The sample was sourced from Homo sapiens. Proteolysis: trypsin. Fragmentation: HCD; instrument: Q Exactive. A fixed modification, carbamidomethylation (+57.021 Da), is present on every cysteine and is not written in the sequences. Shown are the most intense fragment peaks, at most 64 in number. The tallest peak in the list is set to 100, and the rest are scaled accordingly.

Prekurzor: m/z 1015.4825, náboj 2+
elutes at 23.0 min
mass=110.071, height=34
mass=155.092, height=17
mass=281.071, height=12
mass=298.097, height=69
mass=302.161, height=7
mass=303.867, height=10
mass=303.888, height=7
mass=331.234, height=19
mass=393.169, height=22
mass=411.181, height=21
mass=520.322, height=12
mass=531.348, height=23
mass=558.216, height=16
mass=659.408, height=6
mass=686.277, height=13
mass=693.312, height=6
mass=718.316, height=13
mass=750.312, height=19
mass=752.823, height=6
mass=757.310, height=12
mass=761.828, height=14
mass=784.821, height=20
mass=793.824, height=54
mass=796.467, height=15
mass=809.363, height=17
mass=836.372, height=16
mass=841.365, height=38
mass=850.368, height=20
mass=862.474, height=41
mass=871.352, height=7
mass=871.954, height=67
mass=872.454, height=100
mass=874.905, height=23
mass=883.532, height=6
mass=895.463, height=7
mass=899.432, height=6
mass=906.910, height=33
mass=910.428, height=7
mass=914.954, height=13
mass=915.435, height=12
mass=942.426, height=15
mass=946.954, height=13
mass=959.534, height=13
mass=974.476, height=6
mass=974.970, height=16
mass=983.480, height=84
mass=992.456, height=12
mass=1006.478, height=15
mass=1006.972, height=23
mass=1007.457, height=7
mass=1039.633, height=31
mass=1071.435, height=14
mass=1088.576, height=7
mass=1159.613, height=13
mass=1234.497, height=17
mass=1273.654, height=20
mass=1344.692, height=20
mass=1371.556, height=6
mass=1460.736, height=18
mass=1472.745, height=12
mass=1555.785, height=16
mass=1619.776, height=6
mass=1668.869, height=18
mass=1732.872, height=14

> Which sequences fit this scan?
HCIM[Oxidation]QANAEYHQSILAK 0.99

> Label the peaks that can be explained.
331.234 [y3]; 531.348 [y5]; 659.408 [y6]; 796.467 [y7]; 959.534 [y8]; 1088.576 [y9]; 1159.613 [y10]; 1273.654 [y11]; 1344.692 [y12]; 1472.745 [y13]; 1619.776 [y14]; 1732.872 [y15]; 946.954 [y16^2]; 298.097 [b2]; 411.181 [b3]; 558.216 [b4]; 686.277 [b5]; 757.310 [b6]; 871.352 [b7]; 1071.435 [b9]; 1234.497 [b10]; 1371.556 [b11]; 750.312 [b12^2]; 793.824 [b13^2]; 850.368 [b14^2]; 906.910 [b15^2]; 942.426 [b16^2]; 1555.785 [y14-CH4SO]; 1668.869 [y15-CH4SO]; 914.954 [y16-CH4SO^2]; 393.169 [b3-H2O]; 693.312 [b6-CH4SO]; 784.821 [b13-H2O^2]; 841.365 [b14-H2O^2]; 983.480 [parent-CH4SO^2]; 1006.478 [parent-H2O^2]; 1006.972 [parent-NH3^2]; 110.071 [immonium H]

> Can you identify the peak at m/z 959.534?
m/z 959.534 is assigned as y8, that is, the last 8 residues (YHQSILAK), charge 1+.

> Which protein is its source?
Programmed cell death 6-interacting protein (PDCD6IP, Q8WUM4), residues 249 to 265.

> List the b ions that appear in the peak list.
b2, b3, b4, b5, b6, b7, b9, b10, b11, b12, b13, b14, b15 and b16.

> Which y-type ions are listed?
y3, y5, y6, y7, y8, y9, y10, y11, y12, y13, y14, y15 and y16.